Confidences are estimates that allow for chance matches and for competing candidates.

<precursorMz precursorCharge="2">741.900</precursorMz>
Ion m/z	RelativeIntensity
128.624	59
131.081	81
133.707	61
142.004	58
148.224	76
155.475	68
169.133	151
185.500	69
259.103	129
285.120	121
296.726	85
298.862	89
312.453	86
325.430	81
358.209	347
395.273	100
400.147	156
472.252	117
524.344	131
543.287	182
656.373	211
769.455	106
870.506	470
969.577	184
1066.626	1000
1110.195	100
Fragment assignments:
| m/z | ion |
|---|---|
| 358.209 | y3+ |
| 472.252 | y4+ |
| 543.287 | y5+ |
| 656.373 | y6+ |
| 769.455 | y7+ |
| 870.506 | y8+ |
| 969.577 | y9+ |
| 1066.626 | y10+ |
| 285.120 | b4-H2O+ |
| 400.147 | b5-NH3+ |
| 131.081 | a2+ |
| 259.103 | int(SGN) |
| 524.344 | int(PVTLI) |
Peptide candidates:
1) GTSGNPVTLIANPNK (confident)
Explained intensity: 75% | Bonds covered: 8 of 14 | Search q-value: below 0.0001 | Residues whose order the peaks leave open: G1-N5, P13-K15

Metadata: The sample is from Flavobacterium johnsoniae UW101. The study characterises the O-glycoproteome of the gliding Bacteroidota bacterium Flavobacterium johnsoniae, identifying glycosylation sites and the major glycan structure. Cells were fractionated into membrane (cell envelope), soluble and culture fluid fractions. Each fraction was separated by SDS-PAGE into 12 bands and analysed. Recorded for this sample: strain: UW101; extract: SDS-PAGE gel bands, trypsin digest. Proteins were subjected to digestion with trypsin. Instrument = Orbitrap Fusion Lumos.